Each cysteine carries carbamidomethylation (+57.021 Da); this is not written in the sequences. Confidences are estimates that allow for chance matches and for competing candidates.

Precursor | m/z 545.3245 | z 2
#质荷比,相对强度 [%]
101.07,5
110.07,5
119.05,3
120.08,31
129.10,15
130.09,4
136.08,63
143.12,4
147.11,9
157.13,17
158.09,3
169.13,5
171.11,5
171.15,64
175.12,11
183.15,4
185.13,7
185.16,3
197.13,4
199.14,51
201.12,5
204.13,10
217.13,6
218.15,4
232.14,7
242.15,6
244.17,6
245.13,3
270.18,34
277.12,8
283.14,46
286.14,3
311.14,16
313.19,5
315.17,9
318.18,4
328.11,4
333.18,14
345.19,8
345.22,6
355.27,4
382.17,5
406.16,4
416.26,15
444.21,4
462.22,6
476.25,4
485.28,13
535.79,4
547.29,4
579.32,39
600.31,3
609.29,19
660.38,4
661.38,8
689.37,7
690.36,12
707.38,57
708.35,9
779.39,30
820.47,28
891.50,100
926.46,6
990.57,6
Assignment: VVAIQYALGR, firm
Precursor mass error: +0.2 ppm; Cleavages seen: 9 of 9; Neutral mass: 1088.634 Da; Termini: one end was not made by the enzyme
Peak labels:
* 891.50 = y8
* 171.15 = a2
* 136.08 = imm(Y)
* 707.38 = y6
* 199.14 = b2
* 579.32 = y5
* 270.18 = b3
* 820.47 = y7
* 157.13 = int(AI-CO)
* 416.26 = y4
* 690.36 = y6-NH3
* 175.12 = y1
* 232.14 = y2
* 185.13 = int(AI)
* 242.15 = int(IQ)
* 345.22 = y3
* 990.57 = y9
* 101.07 = imm(Q)
* 313.19 = int(AIQ)
* 171.11 = int(VA)
* 143.12 = int(VA-CO)
* 476.25 = int(AIQY)
* 158.09 = y1-NH3

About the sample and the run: Cleaved with trypsin.